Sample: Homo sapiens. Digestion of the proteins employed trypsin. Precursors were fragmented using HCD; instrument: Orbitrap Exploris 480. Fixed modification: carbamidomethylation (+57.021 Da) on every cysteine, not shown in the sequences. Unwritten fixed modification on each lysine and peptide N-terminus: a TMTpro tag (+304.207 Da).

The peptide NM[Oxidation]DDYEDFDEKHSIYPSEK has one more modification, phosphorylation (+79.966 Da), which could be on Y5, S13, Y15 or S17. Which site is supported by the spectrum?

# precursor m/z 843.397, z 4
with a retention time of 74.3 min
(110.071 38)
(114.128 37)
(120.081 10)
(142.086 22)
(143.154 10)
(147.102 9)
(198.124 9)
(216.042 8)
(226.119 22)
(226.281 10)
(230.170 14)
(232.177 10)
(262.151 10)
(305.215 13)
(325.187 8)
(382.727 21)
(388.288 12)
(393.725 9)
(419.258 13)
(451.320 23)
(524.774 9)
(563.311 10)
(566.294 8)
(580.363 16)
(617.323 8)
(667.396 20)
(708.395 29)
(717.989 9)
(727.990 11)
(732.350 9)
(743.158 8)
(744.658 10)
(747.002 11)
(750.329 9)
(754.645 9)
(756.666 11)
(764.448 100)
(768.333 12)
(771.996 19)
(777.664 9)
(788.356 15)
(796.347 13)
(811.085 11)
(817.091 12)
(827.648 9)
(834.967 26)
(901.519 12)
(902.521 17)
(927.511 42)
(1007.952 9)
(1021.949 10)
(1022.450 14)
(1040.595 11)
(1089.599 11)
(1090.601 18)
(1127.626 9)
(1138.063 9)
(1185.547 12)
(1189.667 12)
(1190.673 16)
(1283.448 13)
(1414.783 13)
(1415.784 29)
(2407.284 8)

Y5 is the site: NM[Oxidation]DDY[Phospho]EDFDEKHSIYPSEK. The ion evidence from y7 at 1127.626 and b7 at 1283.448 matches a modified Y5 and not a modification on S13. Placement on Y5 fits y5 at 927.511, y6 at 1040.595 and b7 at 1283.448; placement on Y15 does not. Agreement with y4^2+ at 382.727, y4 at 764.448 and y5 at 927.511 is found for Y5 but not for S17.

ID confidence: very high
Matched peaks: 451.320 = y1; 580.363 = y2; 667.396 = y3; 764.448 = y4; 382.727 = y4^2+; 927.511 = y5; 1040.595 = y6; 1127.626 = y7; 419.258 = b1; 566.294 = b2; 796.347 = b4; 1283.448 = b7; 777.664 = b13^3+; 617.323 = b3-CH4SO; 732.350 = b4-CH4SO; 110.071 = imm(H); 120.081 = imm(F); 216.042 = imm(Y(ph)); 305.215 = whole tag